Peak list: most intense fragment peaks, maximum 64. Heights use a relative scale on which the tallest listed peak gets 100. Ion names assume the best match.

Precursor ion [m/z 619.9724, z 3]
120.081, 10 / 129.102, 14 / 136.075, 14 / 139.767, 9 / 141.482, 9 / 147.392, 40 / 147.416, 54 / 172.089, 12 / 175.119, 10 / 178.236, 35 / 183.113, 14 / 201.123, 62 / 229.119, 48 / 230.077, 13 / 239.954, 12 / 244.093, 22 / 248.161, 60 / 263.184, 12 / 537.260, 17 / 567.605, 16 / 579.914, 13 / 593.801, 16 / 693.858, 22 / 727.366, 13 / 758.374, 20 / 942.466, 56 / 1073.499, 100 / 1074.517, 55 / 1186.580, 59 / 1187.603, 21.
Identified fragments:
m/z 248.16: y2
m/z 727.37: y6
m/z 942.47: y8
m/z 1073.50: y9
m/z 537.26: y9^2
m/z 1186.58: y10
m/z 593.80: y10^2
m/z 693.86: y12^2
m/z 758.37: y13^2
m/z 229.12: b2
m/z 129.10: y1-H2O
m/z 201.12: a2
m/z 230.08: internal-DN
m/z 244.09: internal-NE
Assignment: LDNESLIMSQHLNDTK
Conf.: firm, 99%
Alternatives: -
Precursor mass error: +0.8 ppm
Bond coverage: 8 of 15
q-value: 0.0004
Neutral mass: 1856.895 Da
Stretches of unproven order: L1-D2, S5-L6, S9-Q10, H11-D14, T15-K16

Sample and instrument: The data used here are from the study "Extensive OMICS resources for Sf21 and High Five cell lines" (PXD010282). Organisms in this study: Spodoptera frugiperda and Trichoplusia ni. Sample details: strain: High Five; material: cells; extract: tryptic peptides, high pH reversed-phase prefractionated; method: MaxQuant Andromeda peak list, HCD FTMS. The digesting enzyme was trypsin. Note that fragments of known charge are reported as if singly charged.